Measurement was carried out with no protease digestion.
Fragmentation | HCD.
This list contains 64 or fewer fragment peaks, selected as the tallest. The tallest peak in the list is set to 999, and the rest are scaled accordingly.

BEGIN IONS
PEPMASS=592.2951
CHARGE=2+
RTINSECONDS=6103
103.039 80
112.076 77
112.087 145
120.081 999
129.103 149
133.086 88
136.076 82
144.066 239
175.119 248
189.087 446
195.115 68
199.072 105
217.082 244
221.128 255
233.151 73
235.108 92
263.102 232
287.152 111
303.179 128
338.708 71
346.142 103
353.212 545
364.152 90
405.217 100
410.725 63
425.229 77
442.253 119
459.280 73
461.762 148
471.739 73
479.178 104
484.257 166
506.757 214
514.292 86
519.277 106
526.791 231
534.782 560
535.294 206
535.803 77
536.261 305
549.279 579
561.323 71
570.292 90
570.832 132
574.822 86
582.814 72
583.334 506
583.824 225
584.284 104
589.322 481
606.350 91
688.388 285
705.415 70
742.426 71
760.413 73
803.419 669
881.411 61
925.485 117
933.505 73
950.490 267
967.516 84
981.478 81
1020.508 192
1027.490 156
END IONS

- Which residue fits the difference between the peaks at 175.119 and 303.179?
  The difference is 128.060, which corresponds to glutamine (Q), residue mass 128.059.

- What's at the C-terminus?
  R = arginine.

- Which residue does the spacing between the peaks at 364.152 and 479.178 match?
  The separation is 115.026, consistent with aspartate (D) at residue mass 115.027.

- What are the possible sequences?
  DTFDVFRQR 0.99

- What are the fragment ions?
  m/z 175.119: y1 +R
m/z 303.179: y2 +Q
m/z 459.280: y3 +R
m/z 606.350: y4 +F
m/z 705.415: y5 +V
m/z 353.212: y5++
m/z 410.725: y6++ +D
m/z 967.516: y7 +F
m/z 484.257: y7++
m/z 534.782: y8++ +T
m/z 217.082: b2 +DT
m/z 364.152: b3 +F
m/z 479.178: b4 +D
m/z 881.411: b7 +VFR
m/z 442.253: y3-NH3
m/z 589.322: y4-NH3
m/z 688.388: y5-NH3
m/z 803.419: y6-NH3
m/z 950.490: y7-NH3
m/z 199.072: b2-H2O
m/z 346.142: b3-H2O
m/z 189.087: a2
m/z 235.108: int(FD-CO)
m/z 263.102: int(FD)
m/z 112.087: imm(R-NH3)
m/z 120.081: imm(F)

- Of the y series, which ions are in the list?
  y1, y2, y3, y4, y5, y6, y7 and y8.

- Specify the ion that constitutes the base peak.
  m/z 120.081 = imm(F); the immonium ion of phenylalanine.

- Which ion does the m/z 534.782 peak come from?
  m/z 534.782: y8++, the last 8 residues (TFDVFRQR), charge 2+.

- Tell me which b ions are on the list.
  b2, b3, b4 and b7.